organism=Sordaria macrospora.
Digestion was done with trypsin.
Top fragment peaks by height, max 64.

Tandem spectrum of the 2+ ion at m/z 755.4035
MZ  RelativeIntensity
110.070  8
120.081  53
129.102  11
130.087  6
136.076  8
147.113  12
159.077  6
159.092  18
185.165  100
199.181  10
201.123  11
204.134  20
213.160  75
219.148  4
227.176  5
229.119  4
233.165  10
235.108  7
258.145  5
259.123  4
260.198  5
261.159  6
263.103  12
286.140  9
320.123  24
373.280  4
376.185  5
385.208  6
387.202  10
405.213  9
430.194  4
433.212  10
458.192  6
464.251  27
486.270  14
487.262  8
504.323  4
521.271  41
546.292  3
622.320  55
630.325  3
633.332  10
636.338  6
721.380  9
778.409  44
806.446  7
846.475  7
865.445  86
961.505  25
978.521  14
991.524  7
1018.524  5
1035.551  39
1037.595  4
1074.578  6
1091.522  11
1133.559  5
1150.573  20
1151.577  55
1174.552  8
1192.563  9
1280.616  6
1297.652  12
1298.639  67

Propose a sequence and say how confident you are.
VLFDGLSGVTGPYGK (confidence 0.99)

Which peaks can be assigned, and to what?
a2 = 185.165 | y9 = 865.445 | b2 = 213.160 | y6 = 622.320 | Imm-F = 120.081 | y8 = 778.409 | y5 = 521.271 | y11 = 1035.551 | y4 = 464.251 | y10-17 = 961.505 | internal FDG = 320.123 | y2 = 204.134 | y12 = 1150.573 | y10 = 978.521 | internal FD = 263.103 | y1 = 147.113 | y13 = 1297.652 | internal LS = 201.123 | y1-18 = 129.102 | internal LFDG = 433.212 | internal LF-28 = 233.165 | internal DGL = 286.140 | Imm-Y = 136.076 | internal FD-28 = 235.108 | y13-17 = 1280.616 | internal TG = 159.077 | y1-17 = 130.087 | internal LF = 261.159 | internal LFD = 376.185 | y11-17 = 1018.524 | y12-17 = 1133.559 | internal GLS = 258.145